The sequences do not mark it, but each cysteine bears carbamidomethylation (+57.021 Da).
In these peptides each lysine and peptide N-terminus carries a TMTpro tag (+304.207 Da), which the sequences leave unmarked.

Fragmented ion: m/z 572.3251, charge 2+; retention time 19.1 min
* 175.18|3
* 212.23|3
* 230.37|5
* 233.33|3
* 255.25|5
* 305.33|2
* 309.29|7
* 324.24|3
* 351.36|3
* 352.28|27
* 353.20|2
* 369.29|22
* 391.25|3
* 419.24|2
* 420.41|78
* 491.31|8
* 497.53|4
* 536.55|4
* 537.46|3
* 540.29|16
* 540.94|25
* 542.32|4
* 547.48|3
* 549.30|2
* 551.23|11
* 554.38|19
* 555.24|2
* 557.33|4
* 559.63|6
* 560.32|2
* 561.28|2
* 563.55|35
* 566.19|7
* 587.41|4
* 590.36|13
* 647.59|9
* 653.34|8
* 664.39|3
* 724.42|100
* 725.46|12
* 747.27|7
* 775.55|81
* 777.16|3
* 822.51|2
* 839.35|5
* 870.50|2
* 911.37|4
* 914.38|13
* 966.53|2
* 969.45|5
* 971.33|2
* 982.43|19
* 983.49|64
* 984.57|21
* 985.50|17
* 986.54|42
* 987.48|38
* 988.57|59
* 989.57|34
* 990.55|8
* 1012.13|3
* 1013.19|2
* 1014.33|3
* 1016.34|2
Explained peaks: 724.42 (y7); 775.55 (b5); 420.41 (b1); 563.55 (prec-H2O++); 352.28 (y3-NH3); 369.29 (y3); 554.38 (y5); 590.36 (b3); 725.46 (y7 M+1); 647.59 (b4); 653.34 (y6); 491.31 (b2); 969.45 (b7); 255.25 (y2-NH3); 497.53 (y4); 175.18 (y1); 351.36 (y3-H2O); 555.24 (y5 M+1); 353.20 (y3-NH3 M+1)
Ranking:
* DAVGQPPR - high, 99%
Calculated mass: 1142.6369 Da | Error: -1.1 ppm | Matched intensity: 48% | Backbone bonds with an ion: 6 of 7 | From protein: SUN domain-containing protein 1 (SUN1, O94901) | Residues: 413-420 | Measured neutral mass: 1142.636 Da

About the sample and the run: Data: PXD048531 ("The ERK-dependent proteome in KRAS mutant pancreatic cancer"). Origin (species): Homo sapiens. Sample details: material: cultured cells; health: pancreatic ductal adenocarcinoma (KRAS mutant); extract: total peptides (global proteome); multiplexed conditions: SCH772984 1 uM vs vehicle (DMSO), 1 h and 24 h; fraction: 8. Proteins were proteolysed with trypsin. Data were collected with CID fragmentation on Orbitrap Fusion Lumos. Low-resolution MS/MS; allow 0.5 m/z on fragment masses.